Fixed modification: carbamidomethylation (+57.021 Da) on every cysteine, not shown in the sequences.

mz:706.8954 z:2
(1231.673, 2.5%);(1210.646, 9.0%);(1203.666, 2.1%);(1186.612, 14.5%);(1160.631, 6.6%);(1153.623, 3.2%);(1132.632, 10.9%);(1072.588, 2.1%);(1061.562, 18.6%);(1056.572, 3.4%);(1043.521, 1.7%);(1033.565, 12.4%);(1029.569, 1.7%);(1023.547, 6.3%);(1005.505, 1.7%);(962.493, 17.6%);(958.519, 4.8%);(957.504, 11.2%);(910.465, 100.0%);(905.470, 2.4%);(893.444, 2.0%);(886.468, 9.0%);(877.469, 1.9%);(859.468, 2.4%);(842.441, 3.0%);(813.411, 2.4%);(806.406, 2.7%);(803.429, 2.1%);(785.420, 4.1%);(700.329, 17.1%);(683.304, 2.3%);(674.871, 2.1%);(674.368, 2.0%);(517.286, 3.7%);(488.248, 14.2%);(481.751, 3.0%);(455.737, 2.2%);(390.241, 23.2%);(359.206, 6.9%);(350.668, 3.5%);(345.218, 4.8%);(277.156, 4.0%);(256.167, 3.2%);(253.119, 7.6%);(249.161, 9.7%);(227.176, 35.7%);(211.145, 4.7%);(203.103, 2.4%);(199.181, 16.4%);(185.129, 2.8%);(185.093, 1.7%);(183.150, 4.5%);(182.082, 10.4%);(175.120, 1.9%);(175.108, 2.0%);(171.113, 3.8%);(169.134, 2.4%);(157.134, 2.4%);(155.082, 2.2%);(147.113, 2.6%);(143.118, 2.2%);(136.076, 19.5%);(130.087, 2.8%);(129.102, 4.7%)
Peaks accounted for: [(175.120, "y1 +R"), (359.206, "y3 +PS"), (488.248, "y4 +E"), (700.329, "y6 +PD"), (350.668, "y6²⁺"), (813.411, "y7 +L"), (910.465, "y8 +P"), (455.737, "y8²⁺"), (1023.547, "y9 +I"), (1186.612, "y10 +Y"), (227.176, "b2 +LI"), (390.241, "b3 +Y"), (683.304, "y6-NH3"), (893.444, "y8-NH3"), (199.181, "a2"), (183.150, "int(IP-CO)"), (185.093, "int(PS)"), (211.145, "int(IP)"), (249.161, "int(IY-CO)"), (277.156, "int(IY)"), (136.076, "immonium Y")]
Interpretation: LIYIPLPDEPSR
Probability: 99%
Calculated mass: 1411.7711 Da
Precursor mass error: +3.6 ppm
Bond coverage: 8 of 11
Order taken from the database: P7-D8, P10-S11

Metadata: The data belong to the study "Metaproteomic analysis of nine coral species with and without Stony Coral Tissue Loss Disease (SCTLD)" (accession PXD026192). Sample conditions: organism: Pseudodiploria clivosa; material: coral nubbin (tissue with skeleton). The digestion used trypsin. Measurements were performed with Orbitrap Fusion Lumos as the instrument.